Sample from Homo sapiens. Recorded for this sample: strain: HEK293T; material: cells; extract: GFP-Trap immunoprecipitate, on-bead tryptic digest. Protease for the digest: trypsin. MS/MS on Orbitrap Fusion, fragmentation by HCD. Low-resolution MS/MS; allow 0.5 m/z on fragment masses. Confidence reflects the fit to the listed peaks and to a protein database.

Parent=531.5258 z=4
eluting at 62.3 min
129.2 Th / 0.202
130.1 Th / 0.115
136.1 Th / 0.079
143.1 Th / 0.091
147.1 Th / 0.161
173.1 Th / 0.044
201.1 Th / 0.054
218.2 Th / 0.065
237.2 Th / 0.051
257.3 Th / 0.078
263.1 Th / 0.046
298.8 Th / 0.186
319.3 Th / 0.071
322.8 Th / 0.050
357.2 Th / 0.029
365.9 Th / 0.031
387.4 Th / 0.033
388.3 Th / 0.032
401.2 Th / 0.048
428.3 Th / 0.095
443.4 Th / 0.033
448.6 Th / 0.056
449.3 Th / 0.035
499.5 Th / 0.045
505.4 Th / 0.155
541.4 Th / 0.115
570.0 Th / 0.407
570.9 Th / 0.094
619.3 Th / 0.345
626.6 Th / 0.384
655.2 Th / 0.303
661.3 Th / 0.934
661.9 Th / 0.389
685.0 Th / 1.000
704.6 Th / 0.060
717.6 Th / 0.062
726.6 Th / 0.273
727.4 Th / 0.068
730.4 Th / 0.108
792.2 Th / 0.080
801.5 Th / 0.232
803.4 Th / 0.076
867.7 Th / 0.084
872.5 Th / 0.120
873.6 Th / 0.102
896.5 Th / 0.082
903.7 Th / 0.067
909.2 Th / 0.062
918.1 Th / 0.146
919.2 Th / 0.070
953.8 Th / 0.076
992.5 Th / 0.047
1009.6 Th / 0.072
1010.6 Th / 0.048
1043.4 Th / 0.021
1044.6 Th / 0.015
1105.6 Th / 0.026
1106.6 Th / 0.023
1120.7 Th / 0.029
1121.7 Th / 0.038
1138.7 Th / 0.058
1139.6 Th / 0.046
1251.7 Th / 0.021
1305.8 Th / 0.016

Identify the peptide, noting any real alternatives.
AAERIMEAIELYREETAK
Confidence: firm, 99%

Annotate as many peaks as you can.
{"y17+++": 685.0, "y16+++": 661.3, "y9++": 570.0, "y11++": 661.9, "y10++": 626.6, "y12++": 726.6, "b7": 801.5, "y1-H2O": 129.2, "y1": 147.1, "y8++": 505.4, "b8": 872.5, "b5": 541.4, "b4": 428.3, "b2": 143.1, "y7": 896.5, "y13++": 792.2, "immonium Y": 136.1, "y8": 1009.6, "y3": 319.3, "y2": 218.2, "y9": 1138.7, "y2-NH3": 201.1, "b7++": 401.2, "y8 13C": 1010.6, "y8-NH3": 992.5, "y9 13C": 1139.6, "y9-H2O": 1120.7, "y10": 1251.7}

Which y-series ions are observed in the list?
y1, y2, y3, y7, y8, y9, y10, y11, y12, y13, y16 and y17.

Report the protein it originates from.
WD repeat-containing protein 3 (WDR3, Q9UNX4), residues 756 to 773.

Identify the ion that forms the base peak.
You are looking at y17+++ at m/z 685.0, which corresponds to the last 17 residues (AERIMEAIELYREETAK), charge 3+.